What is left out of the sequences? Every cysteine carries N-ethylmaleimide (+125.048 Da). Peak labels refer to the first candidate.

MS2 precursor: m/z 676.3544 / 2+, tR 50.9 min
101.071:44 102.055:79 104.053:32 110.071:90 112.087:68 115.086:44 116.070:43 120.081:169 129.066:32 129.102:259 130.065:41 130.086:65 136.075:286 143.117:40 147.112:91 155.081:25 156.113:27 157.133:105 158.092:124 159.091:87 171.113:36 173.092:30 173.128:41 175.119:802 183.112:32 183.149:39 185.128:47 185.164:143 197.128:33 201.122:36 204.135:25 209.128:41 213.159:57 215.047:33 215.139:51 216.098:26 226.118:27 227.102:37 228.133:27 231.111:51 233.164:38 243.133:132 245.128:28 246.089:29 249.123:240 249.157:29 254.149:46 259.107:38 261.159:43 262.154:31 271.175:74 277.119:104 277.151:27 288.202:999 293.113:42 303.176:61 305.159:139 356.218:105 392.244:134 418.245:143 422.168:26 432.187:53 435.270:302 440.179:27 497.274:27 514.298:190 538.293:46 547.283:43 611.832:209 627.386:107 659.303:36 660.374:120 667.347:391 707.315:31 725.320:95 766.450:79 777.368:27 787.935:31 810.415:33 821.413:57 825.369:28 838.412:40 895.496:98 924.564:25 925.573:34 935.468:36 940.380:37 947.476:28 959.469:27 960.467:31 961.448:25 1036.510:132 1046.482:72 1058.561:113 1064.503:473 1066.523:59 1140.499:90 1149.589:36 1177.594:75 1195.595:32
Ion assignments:
y1 175.119
y2 288.202
y4 514.298
y5 627.386
y6^2 392.244
y8^2 538.293
y9^2 611.832
b2 277.119
b3 440.179
b5 725.320
b6 838.412
b7 935.468
b8 1064.503
b9 1177.594
y1-17 158.092
y2-17 271.175
y4-17 497.274
y6-17 766.450
y7-17 895.496
y8-17 1058.561
b2-18 259.107
b3-18 422.168
b5-18 707.315
b8-18 1046.482
a1 102.055
a2 249.123
a6 810.415
a8 1036.510
a9 1149.589
parent-18^2 667.347
internal EL-28 215.139
internal PE 227.102
internal EL 243.133
internal YE 293.113
immonium R-17 112.087
immonium F 120.081
immonium Y 136.075
Ranked matches:
- EFYERLPELR | secure, 99%
Chemical formula: C62H94N16O18
Error: +0.8 ppm
Matched intensity: 62%
Cleavages seen: 9 of 9
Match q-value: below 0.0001
Source protein: Glycogen phosphorylase, brain form (Pygb, P53534)
Protein's organism: Rattus norvegicus
Neutral mass: 1350.694 Da
Order not shown by the fragments: none

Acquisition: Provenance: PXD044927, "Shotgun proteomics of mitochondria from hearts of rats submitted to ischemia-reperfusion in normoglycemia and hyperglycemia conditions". Sample: Rattus norvegicus. Sample details: material: cardiac mitochondria; treatment: ex vivo ischemia-reperfusion; medium: hyperglycemic Krebs-Henseleit buffer. Proteolysis: trypsin. Instrument of acquisition: Q Exactive HF.